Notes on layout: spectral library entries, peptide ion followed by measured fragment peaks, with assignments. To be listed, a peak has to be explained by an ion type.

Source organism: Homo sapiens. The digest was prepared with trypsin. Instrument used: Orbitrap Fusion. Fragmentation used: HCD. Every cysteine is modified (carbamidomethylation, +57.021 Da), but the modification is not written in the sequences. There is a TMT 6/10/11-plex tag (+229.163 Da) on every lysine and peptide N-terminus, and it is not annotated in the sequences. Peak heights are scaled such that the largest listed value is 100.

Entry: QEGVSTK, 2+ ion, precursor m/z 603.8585
[
230.17 = 100 (cleaved tag)
330.23 = 20 (a1)
358.23 = 34 (b1)
376.27 = 31 (y1)
459.28 = 13 (a2)
477.32 = 9 (y2)
487.27 = 27 (b2)
544.30 = 22 (b3)
564.35 = 35 (y3)
594.84 = 7 (parent-H2O²⁺)
595.35 = 14 (parent-NH3²⁺)
615.37 = 18 (a4)
643.36 = 23 (b4)
663.42 = 11 (y4)
720.45 = 32 (y5)
730.39 = 11 (b5)
813.44 = 5 (b6-H2O)
849.48 = 34 (y6)
]
Assignment confidence: high, 99%

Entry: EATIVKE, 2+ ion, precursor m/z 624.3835
[
230.17 = 100 (cleaved tag)
331.22 = 18 (a1)
359.21 = 30 (b1)
402.26 = 6 (a2)
430.25 = 16 (b2)
503.30 = 7 (a3)
505.32 = 26 (y2)
513.29 = 6 (b3-H2O)
531.30 = 38 (b3)
550.85 = 6 (b6²⁺)
604.38 = 20 (y3)
626.37 = 7 (b4-H2O)
644.38 = 41 (b4)
717.47 = 9 (y4)
743.44 = 23 (b5)
818.51 = 9 (y5)
889.55 = 17 (y6)
]
Assignment confidence: high, 99%

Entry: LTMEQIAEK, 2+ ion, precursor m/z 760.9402
[
230.17 = 100 (cleaved tag)
315.26 = 16 (a1)
343.25 = 24 (b1)
376.27 = 31 (y1)
444.30 = 9 (b2)
505.32 = 8 (y2)
576.35 = 16 (y3)
689.44 = 5 (y4)
704.38 = 12 (b4)
752.43 = 4 (parent-NH3²⁺)
817.50 = 6 (y5)
832.44 = 18 (b5)
945.52 = 7 (b6)
946.53 = 7 (y6)
1016.56 = 6 (b7)
1077.58 = 5 (y7)
1145.59 = 5 (b8)
1178.62 = 9 (y8)
]
Assignment confidence: high, 99%

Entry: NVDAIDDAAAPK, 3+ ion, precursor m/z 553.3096
[
230.17 = 100 (cleaved tag)
237.17 = 30 (y2²⁺)
344.15 = 5 (internal-IDD)
376.27 = 81 (y1)
443.28 = 5 (b2)
473.33 = 85 (y2)
544.36 = 15 (y3)
558.31 = 33 (b3)
615.40 = 13 (y4)
629.34 = 86 (b4)
742.43 = 13 (b5)
857.46 = 10 (b6)
972.47 = 28 (b7)
1043.53 = 8 (b8)
]
Assignment confidence: high, 99%

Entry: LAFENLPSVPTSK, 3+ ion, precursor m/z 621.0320
[
120.08 = 56 (F immonium)
157.10 = 10 (internal-PS-CO)
167.08 = 33 (internal-PS-H2O)
169.13 = 6 (internal-VP-CO)
171.11 = 11 (internal-PT-CO)
185.09 = 19 (internal-PS)
197.13 = 6 (internal-VP)
199.11 = 5 (internal-PT)
230.17 = 72 (cleaved tag)
315.26 = 10 (a1)
331.21 = 18 (y4²⁺)
343.25 = 24 (b1)
376.27 = 99 (y1)
414.29 = 23 (b2)
463.31 = 33 (y2)
561.36 = 21 (b3)
564.36 = 33 (y3)
643.40 = 8 (y4-H2O)
661.41 = 98 (y4)
690.40 = 39 (b4)
776.45 = 13 (a5)
804.44 = 100 (b5)
889.53 = 14 (a6)
917.53 = 32 (b6)
944.56 = 9 (y7)
1083.60 = 10 (b8-H2O)
]
Assignment confidence: high, 99%

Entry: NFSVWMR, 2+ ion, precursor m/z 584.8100
[
120.08 = 55 (F immonium)
158.09 = 8 (y1-NH3)
159.09 = 30 (W immonium)
175.12 = 30 (y1)
230.17 = 100 (cleaved tag)
289.13 = 6 (y2-NH3)
344.21 = 13 (b1)
475.21 = 6 (y3-NH3)
578.31 = 18 (b3)
677.38 = 16 (b4)
]
Assignment confidence: fairly high, 85%